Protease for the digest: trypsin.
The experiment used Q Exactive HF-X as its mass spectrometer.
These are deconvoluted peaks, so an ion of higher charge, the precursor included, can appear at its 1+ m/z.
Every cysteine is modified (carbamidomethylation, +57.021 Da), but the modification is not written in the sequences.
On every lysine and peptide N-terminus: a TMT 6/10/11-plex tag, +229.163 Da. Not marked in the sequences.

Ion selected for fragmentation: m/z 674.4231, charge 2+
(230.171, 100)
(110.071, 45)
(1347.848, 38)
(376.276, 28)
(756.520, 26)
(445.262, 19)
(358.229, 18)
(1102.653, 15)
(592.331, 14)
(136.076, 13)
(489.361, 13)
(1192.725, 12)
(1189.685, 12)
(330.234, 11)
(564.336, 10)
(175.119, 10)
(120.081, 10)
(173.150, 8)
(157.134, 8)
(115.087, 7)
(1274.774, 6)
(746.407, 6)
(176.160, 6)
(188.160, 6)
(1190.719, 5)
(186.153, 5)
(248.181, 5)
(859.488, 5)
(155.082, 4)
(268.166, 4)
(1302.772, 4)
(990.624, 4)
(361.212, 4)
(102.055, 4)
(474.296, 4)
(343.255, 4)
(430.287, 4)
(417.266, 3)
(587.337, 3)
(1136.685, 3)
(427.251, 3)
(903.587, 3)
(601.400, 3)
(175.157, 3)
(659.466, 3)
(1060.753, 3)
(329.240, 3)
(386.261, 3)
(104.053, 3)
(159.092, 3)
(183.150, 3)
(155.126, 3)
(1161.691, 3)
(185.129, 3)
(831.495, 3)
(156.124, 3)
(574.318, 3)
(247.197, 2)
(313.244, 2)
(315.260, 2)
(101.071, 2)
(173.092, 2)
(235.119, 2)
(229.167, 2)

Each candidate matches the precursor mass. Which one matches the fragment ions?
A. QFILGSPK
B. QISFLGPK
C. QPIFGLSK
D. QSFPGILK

D
Tally of matched b and y ions: 3 for A, 3 for B, 3 for C and 12 for D.

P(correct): 99%
Peak assignments:
230.171,intact tag
1347.848,prec
376.276,y1
756.520,y5
445.262,b2
358.229,b1
592.331,b3
489.361,y2
330.234,y4^2
564.336,a3
120.081,immonium F
746.407,b5
859.488,b6
268.166,PGI internal
990.624,y7
417.266,a2
427.251,b2-18
903.587,y6
659.466,y4
831.495,a6
574.318,b3-18
101.071,immonium Q